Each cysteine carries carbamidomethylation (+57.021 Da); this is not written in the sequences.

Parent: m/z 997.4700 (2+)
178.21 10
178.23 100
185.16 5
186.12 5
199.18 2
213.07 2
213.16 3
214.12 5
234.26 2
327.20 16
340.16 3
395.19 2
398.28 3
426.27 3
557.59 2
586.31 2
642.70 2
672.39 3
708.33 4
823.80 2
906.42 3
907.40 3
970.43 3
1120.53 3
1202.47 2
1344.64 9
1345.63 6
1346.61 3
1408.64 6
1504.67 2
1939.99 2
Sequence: LVNVCPQNVFDIEDM[+15.9949]GK (confidence 90%)
Chemical formula: C85H136N22O29S2; Precursor error: -1.5 ppm; Share of listed intensity explained: 29%; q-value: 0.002; Precursor neutral mass: 1992.925 Da; Order not fixed by the main ion series: L1-V2, P6-V9, F10-D11, I12-K17
Ions assigned:
327.20  b3
1344.64  y12-CH4SO
1408.64  y12
186.12  y2-H2O
185.16  a2
708.33  y6
426.27  b4
970.43  y8
213.16  b2
398.28  a4
1504.67  y13-CH4SO
586.31  b5

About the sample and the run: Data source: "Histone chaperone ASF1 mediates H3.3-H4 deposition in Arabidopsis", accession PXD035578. The sample was taken from Arabidopsis thaliana. Proteins were subjected to digestion with trypsin. Fragmentation method: HCD.